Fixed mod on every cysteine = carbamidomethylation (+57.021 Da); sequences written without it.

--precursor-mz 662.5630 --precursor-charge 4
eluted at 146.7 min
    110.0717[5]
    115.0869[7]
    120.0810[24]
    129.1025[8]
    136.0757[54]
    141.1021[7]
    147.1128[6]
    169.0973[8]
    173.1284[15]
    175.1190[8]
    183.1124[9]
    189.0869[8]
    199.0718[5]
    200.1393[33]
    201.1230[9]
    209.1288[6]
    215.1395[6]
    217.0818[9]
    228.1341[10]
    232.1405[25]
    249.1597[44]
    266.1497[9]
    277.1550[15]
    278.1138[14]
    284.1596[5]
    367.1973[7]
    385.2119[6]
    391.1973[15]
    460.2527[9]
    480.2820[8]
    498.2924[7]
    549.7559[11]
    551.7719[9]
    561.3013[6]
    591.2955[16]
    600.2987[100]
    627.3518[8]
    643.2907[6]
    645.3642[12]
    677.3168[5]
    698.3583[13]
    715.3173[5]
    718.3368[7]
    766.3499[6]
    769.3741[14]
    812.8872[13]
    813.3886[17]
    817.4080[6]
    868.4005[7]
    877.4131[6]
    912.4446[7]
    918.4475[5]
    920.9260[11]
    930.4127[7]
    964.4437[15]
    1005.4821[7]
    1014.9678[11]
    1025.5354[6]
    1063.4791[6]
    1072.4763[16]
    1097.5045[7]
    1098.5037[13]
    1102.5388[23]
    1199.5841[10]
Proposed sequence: IYNIDTSSESPDHYLVDHTLDGR
Assignment confidence: 99%
Mods: none | Formula: C114H171N31O42 | Precursor error: +1.2 ppm | Share of listed intensity explained: 52% | Taxon: Homo sapiens | Precursor neutral mass: 2646.223 Da | Stretches of unproven order: I1-Y2, P11-Y14, L20-D21
Peak annotations:
immonium H	110.07
immonium Y	136.08
y1	175.12
internal TS	189.09
internal DT-H2O	199.07
internal NI-CO	200.14
internal TL	215.14
internal DT	217.08
internal NI	228.13
y2	232.14
a2	249.16
b2	277.16
internal YN	278.11
b3	391.20
y4	460.25
y5	561.30
y17³⁺	643.29
y6	698.36
y19³⁺	715.32
y13²⁺	769.37
y14²⁺	812.89
y7	813.39
b15²⁺	868.40
y15²⁺	877.41
y8	912.44
y16²⁺	920.93
y17²⁺	964.44
y18²⁺	1014.97
y9	1025.54
y19-H2O²⁺	1063.48
y19²⁺	1072.48

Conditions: Sampled organism(s): Homo sapiens. Sample details: material: colorectal tissue, microdissected cells (FFPE); clinical group: cancer. Fragmentation used: HCD.